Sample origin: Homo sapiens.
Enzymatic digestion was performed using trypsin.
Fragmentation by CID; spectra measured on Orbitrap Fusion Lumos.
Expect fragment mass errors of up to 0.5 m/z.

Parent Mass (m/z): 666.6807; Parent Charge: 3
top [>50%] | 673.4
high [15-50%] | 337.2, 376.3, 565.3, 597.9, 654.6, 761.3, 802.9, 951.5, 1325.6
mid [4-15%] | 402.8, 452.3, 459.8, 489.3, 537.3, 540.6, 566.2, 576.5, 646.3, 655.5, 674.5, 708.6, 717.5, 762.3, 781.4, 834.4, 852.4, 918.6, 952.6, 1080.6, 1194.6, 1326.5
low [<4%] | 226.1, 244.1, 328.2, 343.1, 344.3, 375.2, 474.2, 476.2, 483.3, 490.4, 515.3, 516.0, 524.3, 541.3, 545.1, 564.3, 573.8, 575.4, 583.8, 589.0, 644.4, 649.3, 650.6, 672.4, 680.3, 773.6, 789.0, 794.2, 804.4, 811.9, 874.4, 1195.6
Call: [TMT6plex]-AC[Trioxidation]LDTAVENMPSLK[TMT6plex]
Confidence: 0.85
Could also be: -
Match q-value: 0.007
Protein's organism: Homo sapiens
Order not fixed by the main ion series: A1-C2
Fragment annotation: 337.2 = y4++ | 376.3 = y1 | 402.8 = y5++ | 452.3 = b2 | 459.8 = y6++ | 476.2 = b7++ | 489.3 = y2 | 490.4 = y2 isotope | 515.3 = y7-H2O++ | 524.3 = y7++ | 537.3 = a3 | 540.6 = b8++ | 565.3 = b3 | 566.2 = b3 isotope | 573.8 = y8++ | 576.5 = y3 | 597.9 = b9++ | 673.4 = y4 | 674.5 = y4 isotope | 680.3 = b4 | 708.6 = y11-H2O++ | 717.5 = y11++ | 781.4 = b5 | 802.9 = b13-H2O++ | 804.4 = y5 | 811.9 = b13++ | 834.4 = b6-H2O | 852.4 = b6 | 918.6 = y6 | 951.5 = b7 | 952.6 = b7 isotope | 1080.6 = b8 | 1194.6 = b9 | 1195.6 = b9 isotope | 1325.6 = b10 | 1326.5 = b10 isotope